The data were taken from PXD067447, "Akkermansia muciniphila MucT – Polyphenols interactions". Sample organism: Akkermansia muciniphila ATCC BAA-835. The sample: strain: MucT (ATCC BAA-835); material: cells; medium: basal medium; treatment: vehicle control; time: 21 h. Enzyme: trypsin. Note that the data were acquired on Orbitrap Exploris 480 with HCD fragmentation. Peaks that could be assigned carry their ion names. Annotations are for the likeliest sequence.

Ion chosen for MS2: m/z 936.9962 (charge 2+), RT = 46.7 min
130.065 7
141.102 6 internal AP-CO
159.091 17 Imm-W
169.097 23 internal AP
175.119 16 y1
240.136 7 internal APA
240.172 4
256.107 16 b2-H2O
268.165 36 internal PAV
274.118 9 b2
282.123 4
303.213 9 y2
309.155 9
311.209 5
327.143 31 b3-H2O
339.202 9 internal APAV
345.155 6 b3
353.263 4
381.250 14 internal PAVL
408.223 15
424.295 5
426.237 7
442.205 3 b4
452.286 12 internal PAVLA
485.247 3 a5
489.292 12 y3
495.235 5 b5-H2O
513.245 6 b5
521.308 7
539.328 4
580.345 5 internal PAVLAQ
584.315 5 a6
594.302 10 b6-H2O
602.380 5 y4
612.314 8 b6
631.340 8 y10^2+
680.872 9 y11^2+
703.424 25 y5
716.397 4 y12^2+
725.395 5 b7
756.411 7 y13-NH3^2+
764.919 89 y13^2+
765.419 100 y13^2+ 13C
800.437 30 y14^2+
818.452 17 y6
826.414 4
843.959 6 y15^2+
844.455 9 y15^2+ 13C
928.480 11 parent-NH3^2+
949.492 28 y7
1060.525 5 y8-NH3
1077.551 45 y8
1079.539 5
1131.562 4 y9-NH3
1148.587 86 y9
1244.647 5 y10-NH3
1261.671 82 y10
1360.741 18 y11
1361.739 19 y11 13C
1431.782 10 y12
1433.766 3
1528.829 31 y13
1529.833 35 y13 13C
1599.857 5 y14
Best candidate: WSAPAVLAQMDTLWKR (confident)
Calculated mass: 1871.9716 Da
Precursor mass error: +3.3 ppm
Explained intensity: 92%
Bonds covered: 15 of 15
Protein match: Tetratricopeptide TPR_2 repeat protein (Amuc_0544, B2UP12)
Residues: 980-995
Species: Akkermansia muciniphila
Neutral mass: 1871.978 Da